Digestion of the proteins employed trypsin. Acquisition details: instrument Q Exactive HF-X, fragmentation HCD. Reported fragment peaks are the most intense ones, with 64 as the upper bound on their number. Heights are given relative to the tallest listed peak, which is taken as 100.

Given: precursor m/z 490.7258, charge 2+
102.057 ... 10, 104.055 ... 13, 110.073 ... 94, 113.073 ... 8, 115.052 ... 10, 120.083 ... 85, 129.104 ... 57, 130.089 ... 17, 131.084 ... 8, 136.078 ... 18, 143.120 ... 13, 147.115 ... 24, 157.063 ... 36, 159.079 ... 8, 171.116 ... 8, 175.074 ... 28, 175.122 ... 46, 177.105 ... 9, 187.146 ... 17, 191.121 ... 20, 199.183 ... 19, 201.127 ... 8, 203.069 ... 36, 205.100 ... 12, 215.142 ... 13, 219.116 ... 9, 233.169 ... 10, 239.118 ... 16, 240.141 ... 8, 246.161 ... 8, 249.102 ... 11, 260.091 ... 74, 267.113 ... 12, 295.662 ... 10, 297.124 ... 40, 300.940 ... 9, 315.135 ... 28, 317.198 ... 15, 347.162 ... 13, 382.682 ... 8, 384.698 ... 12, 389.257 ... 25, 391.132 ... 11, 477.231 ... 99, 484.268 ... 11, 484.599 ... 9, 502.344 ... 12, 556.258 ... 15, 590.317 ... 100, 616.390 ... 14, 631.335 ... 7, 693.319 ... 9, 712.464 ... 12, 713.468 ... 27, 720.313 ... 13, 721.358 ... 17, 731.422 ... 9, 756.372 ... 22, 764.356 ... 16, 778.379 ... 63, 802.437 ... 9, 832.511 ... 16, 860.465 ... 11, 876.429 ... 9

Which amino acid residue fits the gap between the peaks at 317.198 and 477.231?
Difference 160.033, in line with cysteine (C) with carbamidomethylation (residue mass 160.031).

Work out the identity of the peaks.
  175.122 y1
  246.161 y2
  317.198 y3
  477.231 y4
  239.118 y4 2+
  590.317 y5
  295.662 y5 2+
  721.358 y6
  778.379 y7
  203.069 b2
  260.091 b3
  391.132 b4
  175.074 a2
  104.055 imm. M

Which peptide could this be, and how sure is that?
SN(deam)GMIC(cam)AAR (prob. 95%)